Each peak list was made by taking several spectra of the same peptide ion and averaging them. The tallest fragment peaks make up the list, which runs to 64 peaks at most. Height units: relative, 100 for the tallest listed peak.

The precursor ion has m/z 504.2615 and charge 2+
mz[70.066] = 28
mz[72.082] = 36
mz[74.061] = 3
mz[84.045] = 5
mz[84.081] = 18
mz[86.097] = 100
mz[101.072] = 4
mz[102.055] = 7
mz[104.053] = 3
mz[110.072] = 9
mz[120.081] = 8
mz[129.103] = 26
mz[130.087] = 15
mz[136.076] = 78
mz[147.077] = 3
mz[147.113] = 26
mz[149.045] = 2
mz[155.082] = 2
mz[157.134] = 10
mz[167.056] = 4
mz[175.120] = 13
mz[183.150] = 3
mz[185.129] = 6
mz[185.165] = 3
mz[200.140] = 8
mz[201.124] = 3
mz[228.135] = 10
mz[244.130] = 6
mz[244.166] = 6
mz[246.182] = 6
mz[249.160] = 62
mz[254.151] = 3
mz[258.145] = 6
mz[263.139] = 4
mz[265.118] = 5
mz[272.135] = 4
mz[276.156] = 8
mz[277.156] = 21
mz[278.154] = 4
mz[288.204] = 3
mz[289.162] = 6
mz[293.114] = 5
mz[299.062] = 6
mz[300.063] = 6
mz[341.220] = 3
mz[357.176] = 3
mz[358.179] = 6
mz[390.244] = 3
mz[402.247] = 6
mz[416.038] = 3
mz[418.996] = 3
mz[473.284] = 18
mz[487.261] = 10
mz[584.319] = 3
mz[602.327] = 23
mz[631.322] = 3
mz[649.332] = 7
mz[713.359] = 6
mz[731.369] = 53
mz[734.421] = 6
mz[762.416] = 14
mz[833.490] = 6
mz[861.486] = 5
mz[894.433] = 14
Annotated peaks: 175.120: y1 +R, 289.162: y2 +N, 402.247: y3 +L, 473.284: y4 +A, 602.327: y5 +E, 731.369: y6 +E, 894.433: y7 +Y, 277.156: b2 +LY, 272.135: y2-NH3, 584.319: y5-H2O, 713.359: y6-H2O, 249.160: a2, 157.134: AL-CO internal, 185.129: AL internal, 200.140: LN-CO internal, 228.135: LN internal, 265.118: YE-CO internal, 293.114: YE internal, 84.045: Imm-E-H2O, 86.097: Imm-L/I, 102.055: Imm-E, 136.076: Imm-Y
Possible peptides:
  LYEEALNR (confidence 99%)
Chemical formula: C44H70N12O15; Share of listed intensity explained: 59%; Bond coverage: 7 of 7

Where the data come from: The biological source of the sample is Escherichia coli. Fragmentation mode: HCD.